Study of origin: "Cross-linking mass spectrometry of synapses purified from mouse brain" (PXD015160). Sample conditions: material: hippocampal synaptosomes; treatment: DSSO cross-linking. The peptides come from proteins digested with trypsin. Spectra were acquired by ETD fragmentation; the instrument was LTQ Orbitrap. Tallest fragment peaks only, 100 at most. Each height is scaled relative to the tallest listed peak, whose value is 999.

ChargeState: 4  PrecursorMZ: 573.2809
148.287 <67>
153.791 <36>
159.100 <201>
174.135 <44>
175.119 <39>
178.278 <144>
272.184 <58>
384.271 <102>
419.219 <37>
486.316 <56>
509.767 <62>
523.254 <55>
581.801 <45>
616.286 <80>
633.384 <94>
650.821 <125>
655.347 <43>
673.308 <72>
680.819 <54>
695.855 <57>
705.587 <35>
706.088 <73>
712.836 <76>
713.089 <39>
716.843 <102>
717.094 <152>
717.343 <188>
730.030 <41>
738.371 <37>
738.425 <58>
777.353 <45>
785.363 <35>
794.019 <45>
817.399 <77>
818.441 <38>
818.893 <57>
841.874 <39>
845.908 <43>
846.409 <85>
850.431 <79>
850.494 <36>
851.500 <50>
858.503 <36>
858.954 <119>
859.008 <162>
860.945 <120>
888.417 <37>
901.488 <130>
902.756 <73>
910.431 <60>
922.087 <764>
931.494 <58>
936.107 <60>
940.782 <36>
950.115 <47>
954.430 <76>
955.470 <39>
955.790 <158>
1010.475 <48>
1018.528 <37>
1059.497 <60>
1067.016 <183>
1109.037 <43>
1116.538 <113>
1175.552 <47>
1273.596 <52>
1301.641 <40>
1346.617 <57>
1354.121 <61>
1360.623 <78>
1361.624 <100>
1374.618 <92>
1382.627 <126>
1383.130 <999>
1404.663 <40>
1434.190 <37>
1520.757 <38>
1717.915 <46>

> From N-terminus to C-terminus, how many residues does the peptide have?
Length: 18 residues.

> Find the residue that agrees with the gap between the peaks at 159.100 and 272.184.
Peak-to-peak difference 113.084; matches leucine or isoleucine (L/I), residue mass 113.084.

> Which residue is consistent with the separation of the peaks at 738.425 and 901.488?
For a gap of 163.063, the match is tyrosine (Y), with residue mass 163.063.

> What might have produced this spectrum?
RLPQPEYC[Carbamidomethyl]PDSLYHVM[Oxidation]LR (0.99)

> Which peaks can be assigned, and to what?
175.119 = y1; 159.100 = z1; 272.184 = z2; 419.219 = z3; 655.347 = z5; 931.494 = z7; 1018.528 = z8; 509.767 = z8++; 777.353 = z12++; 841.874 = z13++; 954.430 = z15++; 1059.497 = z17++; 174.135 = c1; 384.271 = c3; 738.425 = c6; 901.488 = c7; 1273.596 = c10; 1360.623 = c11; 680.819 = c11++; 818.893 = c13++; 1010.475 = c16++; 1067.016 = c17++; 1361.624 = c11 13C

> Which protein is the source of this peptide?
Macrophage-stimulating protein receptor (Mst1r, Q62190), residues 1282 to 1299.